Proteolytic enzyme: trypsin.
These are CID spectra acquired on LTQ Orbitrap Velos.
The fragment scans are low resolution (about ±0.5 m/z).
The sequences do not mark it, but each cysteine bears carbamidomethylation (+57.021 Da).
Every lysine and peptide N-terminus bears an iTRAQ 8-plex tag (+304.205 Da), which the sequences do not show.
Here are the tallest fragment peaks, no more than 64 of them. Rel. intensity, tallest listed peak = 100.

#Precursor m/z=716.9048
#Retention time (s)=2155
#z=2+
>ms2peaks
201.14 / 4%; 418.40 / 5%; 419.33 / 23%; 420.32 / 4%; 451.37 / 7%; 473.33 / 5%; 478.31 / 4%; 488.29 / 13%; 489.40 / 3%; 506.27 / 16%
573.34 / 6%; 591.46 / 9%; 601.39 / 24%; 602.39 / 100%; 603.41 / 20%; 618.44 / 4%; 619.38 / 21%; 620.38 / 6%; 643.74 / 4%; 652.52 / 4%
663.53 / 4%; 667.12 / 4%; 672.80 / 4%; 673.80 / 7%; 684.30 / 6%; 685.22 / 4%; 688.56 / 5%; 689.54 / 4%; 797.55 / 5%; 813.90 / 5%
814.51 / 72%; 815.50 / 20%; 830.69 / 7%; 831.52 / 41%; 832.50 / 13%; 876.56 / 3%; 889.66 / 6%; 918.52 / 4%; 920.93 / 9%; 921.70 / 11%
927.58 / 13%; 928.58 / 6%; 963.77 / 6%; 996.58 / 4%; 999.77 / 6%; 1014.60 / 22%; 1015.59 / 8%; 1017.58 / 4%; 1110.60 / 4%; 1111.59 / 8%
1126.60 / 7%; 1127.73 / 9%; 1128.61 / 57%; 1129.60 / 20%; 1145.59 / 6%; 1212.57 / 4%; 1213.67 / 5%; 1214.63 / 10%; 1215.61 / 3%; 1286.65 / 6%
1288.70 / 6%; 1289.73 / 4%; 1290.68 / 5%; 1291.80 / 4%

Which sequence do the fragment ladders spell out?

Precursor m/z 716.9048, charge 2+, neutral mass 1431.795 Da.

y ions: C-terminus first, starting mass water plus a proton (19.018):
y(n) 602.39: +583.37 = unidentified residues
y(n) 814.51: +212.12 = a gap (could be D + P, or L/I + V, in either order)
y(n) 927.58: +113.07 = L/I
y(n) 1014.60: +87.02 = S
Gap from the last y ion to MH+: 418.20 = N with the terminal +304.21

b series | from N-terminus | start H+ (1.007):
b1 419.33: +418.32 = N with the terminal +304.21
b2 506.27: +86.94 = S
b3 619.38: +113.11 = L/I
b5 831.52: +212.14 = a gap (could be D + P, or L/I + V, in either order)
b6 918.52: +87.00 = S
b7 1017.58: +99.06 = V
b8 1145.59: +128.01 = Q
The last b ion falls 269.20 short of MH+ minus water, which corresponds to a gap (could be L/I + R, in either order)

Sequence with mass gaps: NSL[gap 212.14]SVQ[gap 269.20]. L is written for L/I.

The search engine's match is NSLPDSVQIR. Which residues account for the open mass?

PD weighs 212.080, for the gap of 212.14.
IR weighs 269.185, for the gap of 269.20.
Total: 1431.799 Da calculated, 1431.795 Da from the precursor.

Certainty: confident
Peak identities: 419.33 = b1, 420.32 = b1 iso1, 478.31 = a2, 488.29 = b2-H2O, 506.27 = b2, 591.46 = a3, 601.39 = b3-H2O, 602.39 = y5, 603.41 = y5 iso1, 619.38 = b3, 620.38 = b3 iso1, 688.56 = a4, 797.55 = y7-NH3, 814.51 = y7, 815.50 = y7 iso1, 831.52 = b5, 832.50 = b5 iso1, 918.52 = b6, 927.58 = y8, 928.58 = y8 iso1, 996.58 = y9-H2O, 1014.60 = y9, 1015.59 = y9 iso1, 1017.58 = b7, 1127.73 = b8-H2O, 1128.61 = b8-NH3, 1129.60 = b8-NH3 iso1, 1145.59 = b8